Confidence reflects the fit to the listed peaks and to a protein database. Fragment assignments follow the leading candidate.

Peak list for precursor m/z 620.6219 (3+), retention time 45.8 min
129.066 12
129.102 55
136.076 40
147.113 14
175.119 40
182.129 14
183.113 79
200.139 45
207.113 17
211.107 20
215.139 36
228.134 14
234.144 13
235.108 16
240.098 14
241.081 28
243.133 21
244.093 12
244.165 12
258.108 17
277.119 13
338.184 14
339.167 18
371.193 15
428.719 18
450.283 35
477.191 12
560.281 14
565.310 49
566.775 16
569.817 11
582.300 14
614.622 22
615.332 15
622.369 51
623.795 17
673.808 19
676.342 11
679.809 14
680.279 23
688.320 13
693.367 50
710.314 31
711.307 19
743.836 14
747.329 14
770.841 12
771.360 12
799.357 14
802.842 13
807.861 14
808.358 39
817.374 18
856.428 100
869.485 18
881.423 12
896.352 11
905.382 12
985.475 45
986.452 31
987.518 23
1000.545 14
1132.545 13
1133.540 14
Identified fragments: {"imm. Y": 136.076, "y1": 175.119, "a2": 200.139, "b2-17": 211.107, "b2": 228.134, "QE-18 internal": 240.098, "EN internal": 244.093, "QE internal": 258.108, "FE internal": 277.119, "b3-18": 338.184, "b3-17": 339.167, "y6^2+": 428.719, "y3": 450.283, "y4": 565.310, "y8^2+": 566.775, "precursor-18^3+": 614.622, "y9^2+": 623.795, "y5-17": 676.342, "y10-17^2+": 679.809, "y10^2+": 688.320, "y5": 693.367, "b6-18": 710.314, "y11-18^2+": 743.836, "y12-18^2+": 807.861, "y12-17^2+": 808.358, "y6": 856.428, "y7": 985.475, "y8": 1132.545, "y8 M+1": 1133.540}
Likeliest peptide: QVQEENFEYQDFKR 99%
PTMs: none
Elemental formula: C82H118N22O28
Calculated mass: 1858.8486 Da
Precursor mass error: -2.5 ppm
Bond coverage: 10 of 13
Protein: Kinesin-like protein KIF14 (KIF14, Q15058)
Position in protein: 1482-1495
Taxon: Homo sapiens

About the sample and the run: The specimen is from Homo sapiens. Experimental condition: method: label-free. Digestion protease: trypsin. MS/MS fragmentation: HCD.